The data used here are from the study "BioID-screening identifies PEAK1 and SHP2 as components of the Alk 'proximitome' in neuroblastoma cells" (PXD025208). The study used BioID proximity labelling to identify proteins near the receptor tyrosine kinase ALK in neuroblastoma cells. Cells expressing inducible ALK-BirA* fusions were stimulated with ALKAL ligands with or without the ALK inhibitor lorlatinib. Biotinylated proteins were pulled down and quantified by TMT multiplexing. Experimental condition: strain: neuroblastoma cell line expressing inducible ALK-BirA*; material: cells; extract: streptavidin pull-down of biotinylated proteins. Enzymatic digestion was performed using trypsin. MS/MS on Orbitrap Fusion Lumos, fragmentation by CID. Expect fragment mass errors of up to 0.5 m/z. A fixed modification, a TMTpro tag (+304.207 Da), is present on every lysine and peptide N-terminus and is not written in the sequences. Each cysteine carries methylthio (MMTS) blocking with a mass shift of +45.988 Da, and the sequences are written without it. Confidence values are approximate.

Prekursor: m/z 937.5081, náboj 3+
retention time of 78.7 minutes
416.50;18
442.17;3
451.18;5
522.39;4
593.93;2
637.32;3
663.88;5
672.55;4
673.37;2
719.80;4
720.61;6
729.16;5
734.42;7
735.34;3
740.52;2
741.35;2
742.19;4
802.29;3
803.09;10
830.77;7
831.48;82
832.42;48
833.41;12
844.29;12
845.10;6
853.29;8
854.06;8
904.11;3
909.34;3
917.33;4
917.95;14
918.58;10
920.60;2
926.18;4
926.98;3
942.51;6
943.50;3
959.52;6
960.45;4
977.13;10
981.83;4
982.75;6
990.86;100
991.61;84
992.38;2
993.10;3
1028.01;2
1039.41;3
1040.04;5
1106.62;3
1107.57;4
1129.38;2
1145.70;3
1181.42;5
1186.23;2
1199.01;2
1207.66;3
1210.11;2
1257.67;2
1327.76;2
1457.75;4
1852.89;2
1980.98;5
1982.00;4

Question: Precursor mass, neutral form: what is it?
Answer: The calculation (m/z − 1.00728) × 3 returns 2809.502 Da.

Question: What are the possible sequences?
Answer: {"HQPYQLNASLFTFQPPDAK": 0.99}

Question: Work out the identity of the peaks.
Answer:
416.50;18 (y5++)
442.17;3 (b1)
451.18;5 (y1)
522.39;4 (y2)
593.93;2 (?)
637.32;3 (y3)
663.88;5 (?)
672.55;4 (b9++)
673.37;2 (?)
719.80;4 (?)
720.61;6 (?)
729.16;5 (?)
734.42;7 (?)
735.34;3 (?)
740.52;2 (?)
741.35;2 (?)
742.19;4 (?)
802.29;3 (?)
803.09;10 (?)
830.77;7 (?)
831.48;82 (y5)
832.42;48 (y5 isotope)
833.41;12 (?)
844.29;12 (b12-H2O++ or b12-NH3++)
845.10;6 (?)
853.29;8 (b12++)
854.06;8 (?)
904.11;3 (?)
909.34;3 (?)
917.33;4 (?)
917.95;14 (?)
918.58;10 (?)
920.60;2 (?)
926.18;4 (?)
926.98;3 (?)
942.51;6 (y6-NH3)
943.50;3 (y6-NH3 isotope)
959.52;6 (y6)
960.45;4 (y6 isotope)
977.13;10 (?)
981.83;4 (?)
982.75;6 (?)
990.86;100 (b14++ or y15++)
991.61;84 (?)
992.38;2 (?)
993.10;3 (?)
1028.01;2 (?)
1039.41;3 (?)
1040.04;5 (?)
1106.62;3 (y7)
1107.57;4 (?)
1129.38;2 (?)
1145.70;3 (?)
1181.42;5 (?)
1186.23;2 (?)
1199.01;2 (?)
1207.66;3 (y8)
1210.11;2 (?)
1257.67;2 (?)
1327.76;2 (?)
1457.75;4 (?)
1852.89;2 (y14)
1980.98;5 (y15)
1982.00;4 (y15 isotope)

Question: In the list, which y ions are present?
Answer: y1, y2, y3, y5, y6, y7, y8, y14 and y15.

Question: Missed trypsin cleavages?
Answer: The peptide contains none.

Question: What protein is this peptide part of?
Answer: Synaptopodin-2 (SYNPO2, Q9UMS6), residues 967 to 985.

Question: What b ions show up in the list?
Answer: b1, b9 and b12.